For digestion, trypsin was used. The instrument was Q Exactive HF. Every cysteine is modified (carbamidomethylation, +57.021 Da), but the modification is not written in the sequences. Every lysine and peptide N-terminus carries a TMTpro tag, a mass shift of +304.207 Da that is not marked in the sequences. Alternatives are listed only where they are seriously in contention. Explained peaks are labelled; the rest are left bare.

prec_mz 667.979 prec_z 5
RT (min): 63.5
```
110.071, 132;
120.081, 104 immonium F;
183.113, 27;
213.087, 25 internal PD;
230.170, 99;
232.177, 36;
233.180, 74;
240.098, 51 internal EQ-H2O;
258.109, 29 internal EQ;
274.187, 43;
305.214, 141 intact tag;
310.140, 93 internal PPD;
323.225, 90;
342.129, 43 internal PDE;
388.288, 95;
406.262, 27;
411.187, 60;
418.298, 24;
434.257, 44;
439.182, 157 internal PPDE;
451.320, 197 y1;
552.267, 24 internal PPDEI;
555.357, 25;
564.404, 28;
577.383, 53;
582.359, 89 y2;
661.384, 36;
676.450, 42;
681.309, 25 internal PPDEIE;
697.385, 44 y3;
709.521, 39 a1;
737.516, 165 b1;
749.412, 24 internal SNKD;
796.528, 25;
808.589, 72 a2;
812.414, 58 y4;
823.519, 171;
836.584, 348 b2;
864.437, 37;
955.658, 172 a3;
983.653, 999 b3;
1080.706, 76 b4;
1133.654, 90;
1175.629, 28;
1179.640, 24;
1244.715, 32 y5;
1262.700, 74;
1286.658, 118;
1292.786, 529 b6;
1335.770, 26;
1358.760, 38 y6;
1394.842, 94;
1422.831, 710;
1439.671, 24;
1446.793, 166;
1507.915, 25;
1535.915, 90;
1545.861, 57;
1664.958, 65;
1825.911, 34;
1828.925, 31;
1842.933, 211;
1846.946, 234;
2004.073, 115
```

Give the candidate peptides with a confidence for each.
KVFPPDEIEQVSNKDDMK - very high, 99%

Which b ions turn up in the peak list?
b1, b2, b3, b4 and b6.

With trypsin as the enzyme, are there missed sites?
Yes: after K1 and K14 (2 in all).

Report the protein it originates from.
Mitochondrial carrier homolog 1 (Mtch1, B0BN30), residues 171 to 188.

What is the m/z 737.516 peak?
The ion observed at m/z 737.516 is b1. It represents the first residue (K), charge 1+.